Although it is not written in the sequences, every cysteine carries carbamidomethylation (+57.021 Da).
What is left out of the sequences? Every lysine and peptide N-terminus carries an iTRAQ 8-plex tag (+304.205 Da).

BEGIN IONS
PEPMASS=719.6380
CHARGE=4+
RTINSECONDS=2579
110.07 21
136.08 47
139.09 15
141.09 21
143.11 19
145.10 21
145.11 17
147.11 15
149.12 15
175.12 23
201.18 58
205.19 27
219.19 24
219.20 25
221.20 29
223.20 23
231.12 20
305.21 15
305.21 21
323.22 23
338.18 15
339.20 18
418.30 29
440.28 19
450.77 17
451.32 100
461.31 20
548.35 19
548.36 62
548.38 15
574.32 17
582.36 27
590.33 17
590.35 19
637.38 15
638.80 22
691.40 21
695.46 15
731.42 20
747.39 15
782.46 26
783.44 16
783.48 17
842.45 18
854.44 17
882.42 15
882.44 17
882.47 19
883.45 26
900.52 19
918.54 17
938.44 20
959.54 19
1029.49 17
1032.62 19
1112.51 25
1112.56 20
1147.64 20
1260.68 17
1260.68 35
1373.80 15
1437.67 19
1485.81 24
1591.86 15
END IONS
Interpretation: IGDEYFTFITECKDPK
Confidence in the match: 0.90
Alternative assignments: none
PTMs: only the fixed ones; Precursor mass error: -0.4 ppm; Intensity explained: 23%; Species: Felis catus; Neutral mass: 2874.523 Da
Assignments: 451.32 y1, 548.36 y2, 548.35 y4(2+), 1485.81 y7, 418.30 b1, 590.35 b3, 882.44 b5, 1112.56 b7-H2O, 136.08 Imm-Y

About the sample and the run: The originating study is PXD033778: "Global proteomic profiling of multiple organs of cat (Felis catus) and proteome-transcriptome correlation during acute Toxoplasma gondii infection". The sample is from Felis catus. Conditions of this sample: time: 7 days post-infection. Digestion of the proteins employed trypsin. Tandem mass spectra were obtained on TripleTOF 5600.